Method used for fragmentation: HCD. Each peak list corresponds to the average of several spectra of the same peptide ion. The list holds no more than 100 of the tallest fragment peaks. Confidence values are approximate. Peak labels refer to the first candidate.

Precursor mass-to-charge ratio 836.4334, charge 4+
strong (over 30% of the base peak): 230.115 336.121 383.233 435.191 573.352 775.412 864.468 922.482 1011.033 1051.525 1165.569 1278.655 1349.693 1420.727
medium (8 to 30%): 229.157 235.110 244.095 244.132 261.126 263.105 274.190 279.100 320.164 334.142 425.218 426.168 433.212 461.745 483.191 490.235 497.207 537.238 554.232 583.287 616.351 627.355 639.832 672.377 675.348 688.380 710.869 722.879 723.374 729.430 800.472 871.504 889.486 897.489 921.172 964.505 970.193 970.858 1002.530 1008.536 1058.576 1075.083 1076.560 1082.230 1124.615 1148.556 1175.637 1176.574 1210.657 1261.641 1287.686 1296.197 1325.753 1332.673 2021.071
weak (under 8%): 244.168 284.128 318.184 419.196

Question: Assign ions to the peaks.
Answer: 1165.569 y10, 922.482 y8, 1011.033 y18^2, 1349.693 y12, 775.412 y7, 573.352 y5, 1278.655 y11, 1051.525 y9, 435.191 b4, 864.468 y24^3, 336.121 internal-GYD, 1420.727 y13, 334.142 internal-DFA, 1296.197 y24^2, 897.489 y25^3, 1075.083 y19^2, 921.172 y26^3, 279.100 internal-YD, 263.105 internal-DF, 583.287 y10^2, 688.380 y6, 675.348 y12^2, 639.832 y11^2, 1008.536 y28^3, 970.193 y27^3, 1210.657 y22^2, 1287.686 y24-NH3^2, 2021.071 y18, 710.869 y13^2, 1332.673 y12-NH3, 1176.574 b12-H2O, 235.110 internal-FS, 1124.615 y20^2, 1002.530 y18-NH3^2, 433.212 internal-DFAV, 320.164 b3, 461.745 y8^2, 672.377 internal-PYLNLA, 244.095 internal-NE, 274.190 y2, 483.191 internal-GYDF, 426.168 internal-YDF, 497.207 internal-YDFA, 261.126 internal-PY, 318.184 internal-FAV

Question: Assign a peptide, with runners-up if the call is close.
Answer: VGYDFAVGNATVKPYLNLAALNEFSDGNKVR
How sure: 0.99

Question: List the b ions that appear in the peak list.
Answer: b3 and b4.

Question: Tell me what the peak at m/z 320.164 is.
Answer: m/z 320.164 is due to b3, that is, the first 3 residues (VGY), charge 1+.

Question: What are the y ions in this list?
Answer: y2, y5, y6, y7, y8, y9, y10, y11, y12, y13, y18, y19, y20, y22, y24, y25, y26, y27 and y28.